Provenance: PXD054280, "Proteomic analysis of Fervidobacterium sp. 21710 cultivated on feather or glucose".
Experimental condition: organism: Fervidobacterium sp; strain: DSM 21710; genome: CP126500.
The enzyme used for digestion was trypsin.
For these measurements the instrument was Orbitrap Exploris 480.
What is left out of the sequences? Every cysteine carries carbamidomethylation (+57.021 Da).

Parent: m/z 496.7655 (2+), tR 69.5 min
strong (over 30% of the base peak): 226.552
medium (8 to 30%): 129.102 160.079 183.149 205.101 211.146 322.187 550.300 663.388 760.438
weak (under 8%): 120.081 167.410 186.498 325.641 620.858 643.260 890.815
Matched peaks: {"322.187": "y2", "550.300": "y4", "663.388": "y5", "760.438": "y6", "205.101": "a2", "120.081": "imm. F"}
Proposed sequence: MTPLIDFR, 0.99
Bond coverage: 4 of 7
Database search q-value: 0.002